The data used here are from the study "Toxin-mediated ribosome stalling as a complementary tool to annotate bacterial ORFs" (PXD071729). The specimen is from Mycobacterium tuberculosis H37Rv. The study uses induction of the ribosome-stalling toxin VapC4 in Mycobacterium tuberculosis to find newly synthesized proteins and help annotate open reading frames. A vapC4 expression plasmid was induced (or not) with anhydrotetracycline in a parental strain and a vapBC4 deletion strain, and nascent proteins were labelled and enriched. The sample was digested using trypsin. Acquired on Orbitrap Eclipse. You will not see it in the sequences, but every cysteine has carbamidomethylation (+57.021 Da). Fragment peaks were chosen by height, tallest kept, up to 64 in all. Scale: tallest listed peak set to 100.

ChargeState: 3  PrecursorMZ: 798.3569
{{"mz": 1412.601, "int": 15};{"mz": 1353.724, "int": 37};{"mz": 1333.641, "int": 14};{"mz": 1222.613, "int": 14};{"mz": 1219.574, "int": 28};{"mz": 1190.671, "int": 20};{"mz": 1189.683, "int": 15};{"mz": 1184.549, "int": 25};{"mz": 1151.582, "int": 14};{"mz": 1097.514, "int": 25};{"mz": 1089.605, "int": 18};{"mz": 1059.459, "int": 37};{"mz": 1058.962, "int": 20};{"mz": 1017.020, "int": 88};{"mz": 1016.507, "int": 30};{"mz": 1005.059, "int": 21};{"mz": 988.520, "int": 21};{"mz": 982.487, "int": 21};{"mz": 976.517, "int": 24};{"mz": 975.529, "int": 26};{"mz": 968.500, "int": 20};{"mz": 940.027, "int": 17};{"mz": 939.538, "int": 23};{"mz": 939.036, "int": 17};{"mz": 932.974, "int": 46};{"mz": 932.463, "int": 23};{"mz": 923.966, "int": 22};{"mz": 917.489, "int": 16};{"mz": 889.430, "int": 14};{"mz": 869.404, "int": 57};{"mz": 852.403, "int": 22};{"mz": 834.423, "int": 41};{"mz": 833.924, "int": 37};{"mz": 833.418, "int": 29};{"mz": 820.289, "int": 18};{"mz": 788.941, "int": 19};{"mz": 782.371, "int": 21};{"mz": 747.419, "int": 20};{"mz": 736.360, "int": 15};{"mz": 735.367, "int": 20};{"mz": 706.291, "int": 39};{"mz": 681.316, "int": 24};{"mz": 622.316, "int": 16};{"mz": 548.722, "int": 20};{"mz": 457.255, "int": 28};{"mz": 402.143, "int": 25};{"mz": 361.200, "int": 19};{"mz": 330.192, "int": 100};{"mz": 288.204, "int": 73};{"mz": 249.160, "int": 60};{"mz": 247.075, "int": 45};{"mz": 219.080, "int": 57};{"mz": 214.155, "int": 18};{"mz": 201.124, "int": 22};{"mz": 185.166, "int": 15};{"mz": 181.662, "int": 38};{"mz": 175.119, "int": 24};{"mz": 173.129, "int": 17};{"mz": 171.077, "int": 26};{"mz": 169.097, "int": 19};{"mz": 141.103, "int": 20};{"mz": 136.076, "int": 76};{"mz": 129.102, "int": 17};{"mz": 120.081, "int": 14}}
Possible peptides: {"YLADEHDHDLSDLSTYDDIR": "99%"}
Mods: none
Monoisotopic mass: 2392.0455 Da
Mass error: +1.4 ppm
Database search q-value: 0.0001
Source protein: Conserved protein (Rv3311, O53362)
Protein's organism: Mycobacterium tuberculosis
Order not fixed by the main ion series: Y1-L2, A3-D9, Y16-D18
Explained peaks:
175.12: y1
288.20: y2
681.32: y5
782.37: y6
869.40: y7
982.49: y8
1097.51: y9
1184.55: y10
1058.96: y18++
548.72: b9++
706.29: b12++
249.16: a2
136.08: imm. Y
1059.46: y18++ iso1